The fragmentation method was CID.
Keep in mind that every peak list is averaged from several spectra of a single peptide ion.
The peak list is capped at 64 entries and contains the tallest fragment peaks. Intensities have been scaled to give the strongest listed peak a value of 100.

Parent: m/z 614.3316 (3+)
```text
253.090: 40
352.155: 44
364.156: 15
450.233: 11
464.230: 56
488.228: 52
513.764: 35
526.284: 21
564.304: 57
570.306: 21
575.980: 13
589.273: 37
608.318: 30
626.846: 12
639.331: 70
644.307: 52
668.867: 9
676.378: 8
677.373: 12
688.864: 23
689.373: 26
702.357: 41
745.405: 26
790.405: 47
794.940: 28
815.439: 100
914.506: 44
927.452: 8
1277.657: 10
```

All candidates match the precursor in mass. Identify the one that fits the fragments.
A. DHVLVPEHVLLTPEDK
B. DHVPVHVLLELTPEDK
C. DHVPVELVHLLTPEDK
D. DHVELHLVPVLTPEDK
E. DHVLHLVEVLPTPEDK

Choose A, DHVLVPEHVLLTPEDK.

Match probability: 99%
Peak annotations:
mz,ion
253.090,b2
352.155,b3
364.156,int. PEH
464.230,b8²⁺
488.228,y4
513.764,b9²⁺
526.284,y9²⁺
564.304,b5
570.306,b10²⁺
575.980,y15³⁺
589.273,y5
608.318,parent-H2O³⁺
626.846,b11²⁺
639.331,y11²⁺
677.373,b12²⁺
688.864,y12²⁺
689.373,y12²⁺+i
702.357,y6
745.405,y13²⁺
790.405,b7
794.940,y14²⁺
815.439,y7
914.506,y8
927.452,b8
1277.657,y11